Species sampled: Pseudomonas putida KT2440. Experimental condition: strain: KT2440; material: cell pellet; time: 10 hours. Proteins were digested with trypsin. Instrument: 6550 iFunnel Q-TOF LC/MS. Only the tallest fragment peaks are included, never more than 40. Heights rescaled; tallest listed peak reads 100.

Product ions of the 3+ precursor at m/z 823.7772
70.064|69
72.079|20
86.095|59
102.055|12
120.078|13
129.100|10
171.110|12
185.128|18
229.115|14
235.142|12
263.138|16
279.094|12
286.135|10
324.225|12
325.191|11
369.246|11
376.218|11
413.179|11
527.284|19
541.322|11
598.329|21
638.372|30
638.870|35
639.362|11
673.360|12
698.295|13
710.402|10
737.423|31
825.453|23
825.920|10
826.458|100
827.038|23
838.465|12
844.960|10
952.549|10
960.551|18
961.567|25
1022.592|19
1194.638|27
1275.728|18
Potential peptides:
1) LAALKPGMPWEPGVALTPLPEPGK, probability 0.90
Modifications: none; Formula: C116H185N27O30S; Calculated monoisotopic mass: 2468.3501 Da; Species: Pseudomonas putida; Neutral mass: 2468.310 Da
Interpreted peaks:
| m/z | ion |
|---|---|
| 70.06 | immonium P |
| 72.08 | immonium V |
| 86.10 | immonium L/I |
| 102.06 | immonium E |
| 185.13 | b2 |
| 369.25 | b4 |
| 527.28 | y5 |
| 638.37 | y13++ |
| 638.87 | y13++ isotope |
| 698.30 | internal-PGMPWE |
| 737.42 | y7 |
| 838.47 | y8 |
| 1022.59 | y10 |
| 1194.64 | b11 |
| 1275.73 | y13 |